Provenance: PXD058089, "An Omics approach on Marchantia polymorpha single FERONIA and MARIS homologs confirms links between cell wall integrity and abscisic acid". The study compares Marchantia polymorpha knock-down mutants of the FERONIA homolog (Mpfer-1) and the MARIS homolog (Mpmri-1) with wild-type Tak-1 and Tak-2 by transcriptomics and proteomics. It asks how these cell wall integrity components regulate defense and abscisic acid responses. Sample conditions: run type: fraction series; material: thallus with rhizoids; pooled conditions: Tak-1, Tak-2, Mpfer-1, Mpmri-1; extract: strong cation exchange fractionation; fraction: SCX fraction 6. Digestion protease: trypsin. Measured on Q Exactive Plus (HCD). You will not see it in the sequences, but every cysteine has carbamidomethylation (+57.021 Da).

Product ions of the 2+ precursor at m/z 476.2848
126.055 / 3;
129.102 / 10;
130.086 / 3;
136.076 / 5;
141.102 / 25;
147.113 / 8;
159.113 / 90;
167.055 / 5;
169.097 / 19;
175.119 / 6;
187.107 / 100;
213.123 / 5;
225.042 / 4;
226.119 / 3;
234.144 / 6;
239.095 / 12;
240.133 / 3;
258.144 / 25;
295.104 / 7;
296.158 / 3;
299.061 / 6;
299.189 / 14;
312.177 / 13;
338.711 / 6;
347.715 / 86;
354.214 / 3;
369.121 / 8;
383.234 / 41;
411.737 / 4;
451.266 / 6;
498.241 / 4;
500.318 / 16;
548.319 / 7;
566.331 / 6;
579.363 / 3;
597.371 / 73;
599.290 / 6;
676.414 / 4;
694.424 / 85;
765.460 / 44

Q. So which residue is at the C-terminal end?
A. Lysine, written K.

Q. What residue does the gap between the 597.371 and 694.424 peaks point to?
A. That is a gap of 97.053, so it matches proline (P) (residue mass 97.053).

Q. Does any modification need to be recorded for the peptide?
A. None to report.

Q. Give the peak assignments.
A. y1 at 147.113, y4 at 500.318, y5 at 597.371, y5^2 at 299.189, y6 at 694.424, y6^2 at 347.715, y7 at 765.460, y7^2 at 383.234, b2 at 187.107, b3 at 258.144, y1-18 at 129.102, y1-17 at 130.086, b2-18 at 169.097, b3-18 at 240.133, a2 at 159.113, int. PQ at 226.119, int. PQK at 354.214, int. PPQK at 451.266, int. PPPQK at 548.319

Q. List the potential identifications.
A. SVAPPPQKK - 0.99

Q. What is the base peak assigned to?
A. m/z 187.107 = b2; the first 2 residues (SV), charge 1+.

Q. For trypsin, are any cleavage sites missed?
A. n = 1; after K8.

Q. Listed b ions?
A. b2 and b3.